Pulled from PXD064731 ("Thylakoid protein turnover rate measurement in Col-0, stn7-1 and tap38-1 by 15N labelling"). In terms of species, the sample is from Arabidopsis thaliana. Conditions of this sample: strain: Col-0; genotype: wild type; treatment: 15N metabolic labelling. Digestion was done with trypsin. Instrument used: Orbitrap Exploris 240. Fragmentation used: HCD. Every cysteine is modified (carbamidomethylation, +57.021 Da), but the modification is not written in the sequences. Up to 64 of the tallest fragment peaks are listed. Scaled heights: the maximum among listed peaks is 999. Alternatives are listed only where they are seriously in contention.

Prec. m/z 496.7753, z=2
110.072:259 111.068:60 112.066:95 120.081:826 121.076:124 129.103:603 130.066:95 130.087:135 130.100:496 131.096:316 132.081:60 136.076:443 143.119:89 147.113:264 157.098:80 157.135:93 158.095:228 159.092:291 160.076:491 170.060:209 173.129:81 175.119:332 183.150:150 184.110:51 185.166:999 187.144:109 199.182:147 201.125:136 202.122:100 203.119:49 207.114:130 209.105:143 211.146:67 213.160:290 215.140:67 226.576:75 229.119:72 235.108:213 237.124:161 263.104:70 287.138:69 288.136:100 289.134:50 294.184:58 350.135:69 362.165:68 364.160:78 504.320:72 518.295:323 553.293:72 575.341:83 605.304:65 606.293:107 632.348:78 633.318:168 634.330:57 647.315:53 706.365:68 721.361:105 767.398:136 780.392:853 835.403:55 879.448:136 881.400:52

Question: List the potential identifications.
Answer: LVFDTIER
Conf.: 98%
Next best: none

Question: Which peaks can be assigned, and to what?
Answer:
| m/z | ion |
|---|---|
| 175.119 | y1 |
| 518.295 | y4 |
| 633.318 | y5 |
| 780.392 | y6 |
| 213.160 | b2 |
| 158.095 | y1-NH3 |
| 287.138 | y2-NH3 |
| 185.166 | a2 |
| 120.081 | immonium F |